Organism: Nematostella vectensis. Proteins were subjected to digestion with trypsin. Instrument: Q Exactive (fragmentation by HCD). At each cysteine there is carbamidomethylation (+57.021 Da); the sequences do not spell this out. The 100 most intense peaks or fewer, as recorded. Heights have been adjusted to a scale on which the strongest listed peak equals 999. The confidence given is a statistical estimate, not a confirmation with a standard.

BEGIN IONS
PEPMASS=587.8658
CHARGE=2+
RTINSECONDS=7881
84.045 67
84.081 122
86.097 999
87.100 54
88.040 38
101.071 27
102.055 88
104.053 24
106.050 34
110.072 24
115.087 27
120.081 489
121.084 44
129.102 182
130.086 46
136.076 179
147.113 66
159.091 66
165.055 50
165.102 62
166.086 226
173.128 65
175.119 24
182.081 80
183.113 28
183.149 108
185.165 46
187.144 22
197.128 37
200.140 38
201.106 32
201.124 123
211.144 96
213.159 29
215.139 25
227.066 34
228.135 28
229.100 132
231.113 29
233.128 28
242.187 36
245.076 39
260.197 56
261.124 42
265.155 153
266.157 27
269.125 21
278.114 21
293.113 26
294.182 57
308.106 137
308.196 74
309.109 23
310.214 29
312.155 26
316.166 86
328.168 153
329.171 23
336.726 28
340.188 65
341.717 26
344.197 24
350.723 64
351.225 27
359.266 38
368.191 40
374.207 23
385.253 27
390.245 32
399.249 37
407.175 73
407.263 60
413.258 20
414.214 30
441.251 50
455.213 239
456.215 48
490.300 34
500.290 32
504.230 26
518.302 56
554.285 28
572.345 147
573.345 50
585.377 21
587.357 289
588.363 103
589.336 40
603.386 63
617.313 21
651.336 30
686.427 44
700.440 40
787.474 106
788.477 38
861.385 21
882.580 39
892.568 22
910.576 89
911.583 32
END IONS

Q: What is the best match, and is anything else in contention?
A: IKFTLPPIVF (very high, 99%)

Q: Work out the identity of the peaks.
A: 84.081 imm. K-NH3; 86.097 imm. L/I; 87.100 imm. L/I isotope; 120.081 imm. F; 121.084 imm. F isotope; 166.086 y1; 242.187 b2; 265.155 y2; 266.157 y2 isotope; 308.196 internal-LPP; 310.214 internal-PIV; 341.717 b6-H2O(2+); 350.723 b6(2+); 351.225 b6(2+) isotope; 390.245 b7-H2O(2+); 399.249 b7(2+); 407.263 internal-PPIV; 490.300 b4; 572.345 y5; 573.345 y5 isotope; 585.377 b5-H2O; 603.386 b5; 700.440 b6; 882.580 a8; 892.568 b8-H2O; 910.576 b8; 911.583 b8 isotope

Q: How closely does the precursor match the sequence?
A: m/z calculated: 587.8654. Resulting error: +0.7 ppm.